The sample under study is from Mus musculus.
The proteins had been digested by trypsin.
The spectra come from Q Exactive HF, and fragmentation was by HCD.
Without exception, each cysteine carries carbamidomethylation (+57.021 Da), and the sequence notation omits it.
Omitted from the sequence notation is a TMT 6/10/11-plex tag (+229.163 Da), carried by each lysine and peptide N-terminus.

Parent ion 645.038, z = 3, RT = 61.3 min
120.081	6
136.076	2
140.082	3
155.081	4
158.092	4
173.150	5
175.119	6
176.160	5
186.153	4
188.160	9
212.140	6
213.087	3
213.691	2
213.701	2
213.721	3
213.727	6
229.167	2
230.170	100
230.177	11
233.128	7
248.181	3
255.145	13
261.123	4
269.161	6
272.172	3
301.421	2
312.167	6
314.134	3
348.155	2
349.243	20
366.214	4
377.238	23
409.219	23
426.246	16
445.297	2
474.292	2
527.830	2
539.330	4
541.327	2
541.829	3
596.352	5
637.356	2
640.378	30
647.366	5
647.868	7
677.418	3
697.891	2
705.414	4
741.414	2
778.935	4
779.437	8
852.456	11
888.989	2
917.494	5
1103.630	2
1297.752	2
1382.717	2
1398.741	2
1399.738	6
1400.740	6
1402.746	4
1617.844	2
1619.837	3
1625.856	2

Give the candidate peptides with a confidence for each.
FPYSKPDTLPGPR, firm, 99%

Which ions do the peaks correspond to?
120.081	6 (immonium F)
136.076	2 (immonium Y)
140.082	3 (?)
155.081	4 (internal PG)
158.092	4 (y1-NH3)
173.150	5 (?)
175.119	6 (y1)
176.160	5 (?)
186.153	4 (?)
188.160	9 (?)
212.140	6 (?)
213.087	3 (internal PD)
213.691	2 (?)
213.701	2 (?)
213.721	3 (?)
213.727	6 (?)
229.167	2 (?)
230.170	100 (tag ion)
230.177	11 (?)
233.128	7 (internal PY-CO)
248.181	3 (?)
255.145	13 (y2-NH3)
261.123	4 (internal PY)
269.161	6 (?)
272.172	3 (y2)
301.421	2 (?)
312.167	6 (y3-NH3)
314.134	3 (internal PDT)
348.155	2 (internal PYS)
349.243	20 (a1)
366.214	4 (?)
377.238	23 (b1)
409.219	23 (y4-NH3)
426.246	16 (y4)
445.297	2 (internal SK)
474.292	2 (b2)
527.830	2 (?)
539.330	4 (y5)
541.327	2 (b5²⁺)
541.829	3 (?)
596.352	5 (y9-H2O²⁺)
637.356	2 (b3)
640.378	30 (y6)
647.366	5 (b7²⁺)
647.868	7 (b7²⁺ isotope)
677.418	3 (?)
697.891	2 (b8²⁺)
705.414	4 (internal PYSK)
741.414	2 (?)
778.935	4 (y12²⁺)
779.437	8 (?)
852.456	11 (y8)
888.989	2 (?)
917.494	5 (internal PYSKPD)
1103.630	2 (?)
1297.752	2 (?)
1382.717	2 (?)
1398.741	2 (?)
1399.738	6 (?)
1400.740	6 (?)
1402.746	4 (?)
1617.844	2 (?)
1619.837	3 (?)
1625.856	2 (?)